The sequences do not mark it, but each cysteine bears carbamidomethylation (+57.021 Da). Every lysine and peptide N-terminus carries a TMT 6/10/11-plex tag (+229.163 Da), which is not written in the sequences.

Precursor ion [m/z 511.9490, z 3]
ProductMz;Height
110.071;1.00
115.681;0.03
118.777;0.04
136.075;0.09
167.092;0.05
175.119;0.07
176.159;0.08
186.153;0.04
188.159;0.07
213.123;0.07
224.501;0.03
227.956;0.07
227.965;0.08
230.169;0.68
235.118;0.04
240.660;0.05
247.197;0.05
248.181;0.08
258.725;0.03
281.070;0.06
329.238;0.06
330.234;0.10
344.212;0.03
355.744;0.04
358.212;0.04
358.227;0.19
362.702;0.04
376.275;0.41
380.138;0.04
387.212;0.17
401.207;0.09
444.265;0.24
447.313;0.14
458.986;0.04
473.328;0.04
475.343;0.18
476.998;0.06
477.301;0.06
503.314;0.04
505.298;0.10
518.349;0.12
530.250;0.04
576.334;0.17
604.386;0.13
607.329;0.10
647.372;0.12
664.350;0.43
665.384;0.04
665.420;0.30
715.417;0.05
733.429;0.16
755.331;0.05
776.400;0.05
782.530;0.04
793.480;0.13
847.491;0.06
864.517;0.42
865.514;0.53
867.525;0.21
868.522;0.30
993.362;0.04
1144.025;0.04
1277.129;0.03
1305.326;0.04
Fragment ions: 376.275 [y1 +K] | 475.343 [y2 +V] | 604.386 [y3 +E] | 733.429 [y4 +E] | 329.238 [b1 +V] | 444.265 [b2 +D] | 607.329 [b3 +Y] | 664.350 [b4 +G] | 401.207 [b5(2+) +H] | 530.250 [b7(2+) +EE] | 715.417 [y4-H2O] | 358.212 [y4-H2O(2+)] | 110.071 [imm. H] | 136.075 [imm. Y] | 230.169 [intact tag]
Best hit: VDYGHEEVK, probability 99%
Mods: only the fixed ones | Molecular formula: C63[13C]8H110N14[15N]2O21 | Intensity explained: 44% | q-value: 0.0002 | Measured neutral mass: 1532.825 Da

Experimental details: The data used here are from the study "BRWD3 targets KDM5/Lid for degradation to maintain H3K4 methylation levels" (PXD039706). This one is from Drosophila melanogaster. Recorded for this sample: material: embryos; time: 18-24 h after egg laying; extract: anti-HA immunoprecipitation; mixed conditions: BRWD3-HA IP and Oregon-R control IP, 3 replicates each. The protease used was trypsin. Fragmentation: HCD; instrument: Orbitrap Fusion.